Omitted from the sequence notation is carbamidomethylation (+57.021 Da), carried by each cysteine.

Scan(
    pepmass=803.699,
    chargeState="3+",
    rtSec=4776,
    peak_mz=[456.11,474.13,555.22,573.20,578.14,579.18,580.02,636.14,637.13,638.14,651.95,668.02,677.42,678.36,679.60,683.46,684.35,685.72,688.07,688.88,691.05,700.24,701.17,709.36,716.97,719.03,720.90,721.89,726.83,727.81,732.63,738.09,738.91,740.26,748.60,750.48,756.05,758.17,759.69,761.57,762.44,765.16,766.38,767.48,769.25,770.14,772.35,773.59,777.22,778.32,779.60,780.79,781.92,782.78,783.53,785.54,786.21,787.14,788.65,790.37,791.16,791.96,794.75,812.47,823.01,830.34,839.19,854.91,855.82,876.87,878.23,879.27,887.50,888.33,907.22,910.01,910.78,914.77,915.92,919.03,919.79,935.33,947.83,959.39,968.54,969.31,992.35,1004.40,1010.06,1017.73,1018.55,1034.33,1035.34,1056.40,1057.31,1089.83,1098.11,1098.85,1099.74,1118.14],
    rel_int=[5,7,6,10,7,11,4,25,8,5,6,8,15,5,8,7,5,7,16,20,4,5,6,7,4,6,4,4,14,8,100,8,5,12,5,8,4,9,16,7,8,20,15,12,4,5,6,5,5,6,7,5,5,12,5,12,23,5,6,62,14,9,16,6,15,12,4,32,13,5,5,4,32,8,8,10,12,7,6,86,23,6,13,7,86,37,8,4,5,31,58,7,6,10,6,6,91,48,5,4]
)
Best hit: no confident match
Observed mass: 2408.075 Da

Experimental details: The sample under study is from Escherichia coli. The study asks how formylation or acetylation of initiator methionines affects their oxidation and their enzymatic reduction by methionine sulfoxide reductases. These two runs appear to be in vitro assays of a formylated MobB N-terminal substrate reduced by MsrA or by MsrB. Conditions of this sample: method: C18 nanoLC, Orbitrap Fusion Lumos, positive mode, DDA CID. The proteins underwent trypsin digestion. The technique used to fragment the peptides was CID. Fragment tolerance: 0.5 m/z.